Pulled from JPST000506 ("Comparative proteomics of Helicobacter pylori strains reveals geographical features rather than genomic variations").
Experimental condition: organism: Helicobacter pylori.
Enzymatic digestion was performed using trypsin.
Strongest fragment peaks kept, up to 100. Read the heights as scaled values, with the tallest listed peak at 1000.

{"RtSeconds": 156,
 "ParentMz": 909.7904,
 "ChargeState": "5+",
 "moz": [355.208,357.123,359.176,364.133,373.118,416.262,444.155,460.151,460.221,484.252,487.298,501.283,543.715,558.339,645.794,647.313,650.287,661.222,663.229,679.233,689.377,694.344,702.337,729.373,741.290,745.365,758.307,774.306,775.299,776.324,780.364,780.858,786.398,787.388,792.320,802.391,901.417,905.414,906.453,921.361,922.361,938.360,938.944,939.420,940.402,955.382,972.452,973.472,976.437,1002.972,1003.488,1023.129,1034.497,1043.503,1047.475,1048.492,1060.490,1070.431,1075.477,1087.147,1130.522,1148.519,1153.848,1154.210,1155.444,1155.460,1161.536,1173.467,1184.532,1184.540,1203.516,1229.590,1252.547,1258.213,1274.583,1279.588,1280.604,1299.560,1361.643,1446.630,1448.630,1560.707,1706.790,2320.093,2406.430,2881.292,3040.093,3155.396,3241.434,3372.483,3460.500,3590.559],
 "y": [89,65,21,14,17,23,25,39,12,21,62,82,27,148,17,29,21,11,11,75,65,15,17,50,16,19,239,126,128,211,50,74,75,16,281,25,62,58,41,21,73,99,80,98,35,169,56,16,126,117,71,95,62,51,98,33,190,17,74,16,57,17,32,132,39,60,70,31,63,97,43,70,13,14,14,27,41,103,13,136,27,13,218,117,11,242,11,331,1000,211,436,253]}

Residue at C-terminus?
K = lysine.

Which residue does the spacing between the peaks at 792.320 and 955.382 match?
The distance between the peaks is 163.062, which fits the residue mass of tyrosine (Y), 163.063.

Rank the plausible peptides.
EM[Oxidation]NSSNLYMSMSSWC[Carbamidomethyl]YTHSLDGAGLFLFDHAAEEYEHAK - 99%

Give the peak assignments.
355.21: y3
484.25: y4
647.31: y5
976.44: y8
1047.48: y9
1184.53: y10
1299.56: y11
650.29: y11^2+
1446.63: y12
780.36: y13^2+
1706.79: y14
938.94: y16^2+
1002.97: y18^2+
1060.49: y19^2+
2320.09: y21
1279.59: y23^2+
2881.29: y25
1023.13: y26^3+
3241.43: y28
3372.48: y29
1153.85: y30^3+
3590.56: y31
679.23: b6
792.32: b7
955.38: b8
1173.47: b10
373.12: b3-18
460.15: b4-18
661.22: b6-18
774.31: b7-18
775.30: b7-17
938.36: b8-17
1155.44: b10-18
780.86: y13^2+ isotope

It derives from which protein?
Bacterial non-heme ferritin (ftnA, P52093, Helicobacter pylori), residues 17 to 55.

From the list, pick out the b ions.
b6, b7, b8 and b10.

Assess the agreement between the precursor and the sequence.
The mass error is +0.6 ppm, as the calculated m/z is 909.7899.